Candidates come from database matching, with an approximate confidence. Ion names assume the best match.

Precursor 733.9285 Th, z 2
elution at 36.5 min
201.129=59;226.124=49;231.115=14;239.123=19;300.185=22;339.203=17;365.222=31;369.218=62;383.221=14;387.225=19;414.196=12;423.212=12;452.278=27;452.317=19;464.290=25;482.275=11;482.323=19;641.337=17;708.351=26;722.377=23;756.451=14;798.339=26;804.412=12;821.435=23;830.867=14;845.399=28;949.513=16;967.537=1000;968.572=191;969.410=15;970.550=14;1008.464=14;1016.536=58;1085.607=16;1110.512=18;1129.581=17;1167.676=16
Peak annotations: b2 at 201.129, b3 at 300.185, b4-H2O at 369.218, internal-PTAL at 383.221, b4 at 387.225, y8 at 756.451, b10-NH3 at 949.513, y10 at 967.537, y12 at 1167.676
Match: TVVSIPNGPTALAVK (strong, 90%)
Mods: none
Chemical formula: C66H115N17O20
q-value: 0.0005
Species: Corchorus olitorius
Observed mass: 1465.842 Da
Order not shown by the fragments: T1-V2, P6-N7, G8-K15

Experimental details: The sample material stems from Corchorus olitorius. The protease here was trypsin. Measured on TripleTOF 6600.